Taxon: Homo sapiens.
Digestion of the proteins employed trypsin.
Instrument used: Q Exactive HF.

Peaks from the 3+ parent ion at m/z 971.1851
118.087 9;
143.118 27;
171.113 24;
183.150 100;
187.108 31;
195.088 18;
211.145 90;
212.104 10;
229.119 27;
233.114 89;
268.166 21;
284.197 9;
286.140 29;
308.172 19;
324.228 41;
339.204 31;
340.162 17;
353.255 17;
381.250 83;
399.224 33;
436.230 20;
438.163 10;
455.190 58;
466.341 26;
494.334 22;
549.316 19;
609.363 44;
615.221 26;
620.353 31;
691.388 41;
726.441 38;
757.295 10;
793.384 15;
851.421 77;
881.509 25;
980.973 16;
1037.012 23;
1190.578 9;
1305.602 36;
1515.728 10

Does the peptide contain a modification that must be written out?
Yes. Modification list: carbamidomethylation on C8.

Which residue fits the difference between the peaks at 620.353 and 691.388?
A gap of 71.035 fits alanine (A), residue mass 71.037.

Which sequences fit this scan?
GHLQIAAC(+57.02)PNQDPLQGTTGLIPLLGIDV (very strong)

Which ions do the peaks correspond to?
118.087 y1+
195.088 b2+
233.114 y2+
284.197 internal GLI
286.140 internal GID
308.172 b3+
324.228 internal LIP
339.204 internal PLQ
340.162 internal PNQ
381.250 internal GLIP
399.224 internal LGID
436.230 b4+
455.190 internal PNQD
494.334 internal PLLGI
549.316 b5+
609.363 internal PLLGID
620.353 b6+
691.388 b7+
726.441 y7+
851.421 b8+
1037.012 b20++
1190.578 b11+
1305.602 b12+
1515.728 b14+

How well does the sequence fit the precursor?
The expected m/z is 971.1831, making the error +2.1 ppm.

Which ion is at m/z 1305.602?
The ion b12+ gives the peak at m/z 1305.602; it corresponds to the first 12 residues (GHLQIAACPNQD), charge 1+.

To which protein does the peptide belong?
Superoxide dismutase [Mn], mitochondrial (SOD2, P04179), residues 157 to 184.